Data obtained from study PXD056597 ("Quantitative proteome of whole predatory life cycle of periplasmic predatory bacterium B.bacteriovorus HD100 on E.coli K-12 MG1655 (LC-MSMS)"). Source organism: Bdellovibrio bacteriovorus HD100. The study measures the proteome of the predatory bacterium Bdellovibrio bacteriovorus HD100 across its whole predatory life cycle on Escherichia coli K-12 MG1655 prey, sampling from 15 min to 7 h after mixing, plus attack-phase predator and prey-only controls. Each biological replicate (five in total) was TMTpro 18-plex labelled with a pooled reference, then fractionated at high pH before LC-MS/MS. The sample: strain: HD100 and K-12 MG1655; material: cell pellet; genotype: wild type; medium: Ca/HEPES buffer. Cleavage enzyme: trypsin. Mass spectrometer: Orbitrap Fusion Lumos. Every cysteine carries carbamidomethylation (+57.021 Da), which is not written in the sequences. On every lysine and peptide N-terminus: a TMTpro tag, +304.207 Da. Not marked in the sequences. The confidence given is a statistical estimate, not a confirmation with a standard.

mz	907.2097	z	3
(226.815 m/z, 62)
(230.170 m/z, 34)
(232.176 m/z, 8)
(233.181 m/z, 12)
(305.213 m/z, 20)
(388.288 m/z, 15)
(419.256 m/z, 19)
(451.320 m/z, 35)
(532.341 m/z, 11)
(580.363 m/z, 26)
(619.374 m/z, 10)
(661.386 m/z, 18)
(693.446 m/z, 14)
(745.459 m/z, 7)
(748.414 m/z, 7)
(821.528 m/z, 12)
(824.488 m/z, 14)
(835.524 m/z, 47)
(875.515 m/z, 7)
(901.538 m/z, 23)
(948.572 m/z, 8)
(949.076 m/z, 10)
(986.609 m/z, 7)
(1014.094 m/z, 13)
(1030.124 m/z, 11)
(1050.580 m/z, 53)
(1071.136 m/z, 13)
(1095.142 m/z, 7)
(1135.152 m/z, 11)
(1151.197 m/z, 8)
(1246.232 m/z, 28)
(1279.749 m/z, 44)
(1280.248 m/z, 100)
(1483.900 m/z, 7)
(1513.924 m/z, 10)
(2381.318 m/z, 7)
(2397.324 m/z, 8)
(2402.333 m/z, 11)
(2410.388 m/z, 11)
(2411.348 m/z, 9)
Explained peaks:
451.320 y1
580.363 y2
693.446 y3
824.488 y4
1050.580 y6
986.609 y9²⁺
1030.124 y10²⁺
1151.197 y12²⁺
419.256 b1
532.341 b2
661.386 b3
748.414 b4
619.374 b6²⁺
835.524 b7²⁺
948.572 b9²⁺
1014.094 b10²⁺
1135.152 b12²⁺
901.538 prec-NH3³⁺
305.213 whole tag
949.076 b9²⁺ M+1
Putative peptide: NLESGKKPEMIEK [99%]
Molecular formula: C96[13C]28H211N21[15N]8O34S | Monoisotopic mass: 2718.6096 Da | Bonds covered: 10 of 12 | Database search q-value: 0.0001 | Protein: Elongation factor Ts (tsf, P61331) | Neutral mass: 2718.607 Da